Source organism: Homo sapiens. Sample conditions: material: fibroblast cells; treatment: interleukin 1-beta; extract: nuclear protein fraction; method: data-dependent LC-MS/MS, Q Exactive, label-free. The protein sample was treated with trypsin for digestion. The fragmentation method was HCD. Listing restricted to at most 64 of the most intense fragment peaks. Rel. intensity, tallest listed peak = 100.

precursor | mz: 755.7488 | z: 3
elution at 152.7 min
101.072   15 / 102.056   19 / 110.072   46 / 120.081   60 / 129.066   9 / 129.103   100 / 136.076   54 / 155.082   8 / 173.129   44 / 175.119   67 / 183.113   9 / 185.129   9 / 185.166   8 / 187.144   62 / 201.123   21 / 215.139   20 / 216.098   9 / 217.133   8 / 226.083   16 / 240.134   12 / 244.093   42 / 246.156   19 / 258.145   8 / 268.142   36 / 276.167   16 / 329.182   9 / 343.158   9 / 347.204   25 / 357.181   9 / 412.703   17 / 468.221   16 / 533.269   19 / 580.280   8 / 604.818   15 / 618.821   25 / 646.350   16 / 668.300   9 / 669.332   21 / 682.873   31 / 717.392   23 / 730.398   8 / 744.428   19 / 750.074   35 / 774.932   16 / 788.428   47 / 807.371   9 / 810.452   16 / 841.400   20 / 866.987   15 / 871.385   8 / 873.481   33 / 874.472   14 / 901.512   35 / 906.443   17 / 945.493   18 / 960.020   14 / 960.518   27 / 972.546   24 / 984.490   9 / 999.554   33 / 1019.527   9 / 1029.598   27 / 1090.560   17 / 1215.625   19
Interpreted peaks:
m/z 101.072: imm(Q)
m/z 102.056: imm(E)
m/z 175.119: y1
m/z 185.129: LA internal
m/z 240.134: EK-H2O internal
m/z 258.145: EK internal
m/z 268.142: b2
m/z 276.167: y2
m/z 329.182: AEK internal
m/z 347.204: y3
m/z 412.703: b7++
m/z 468.221: b4
m/z 533.269: y5
m/z 618.821: b11++
m/z 646.350: y6
m/z 668.300: b6
m/z 682.873: b12++
m/z 717.392: y7
m/z 730.398: b13-H2O++
m/z 750.074: prec-NH3+++
m/z 774.932: b14++
m/z 788.428: y8
m/z 807.371: b7-NH3
m/z 810.452: b15++
m/z 866.987: b16++
m/z 901.512: y9
m/z 906.443: b8-NH3
m/z 960.020: b18++
m/z 960.518: b18++ isotope
m/z 999.554: y19++
m/z 1019.527: b9-NH3
m/z 1029.598: y10
m/z 1090.560: b10-NH3
Top candidate: [-17.0265]-QRAEAERVLAEKLAAIGEATR (prob. 0.99)
Error: +0.4 ppm; Bond coverage: 13 of 20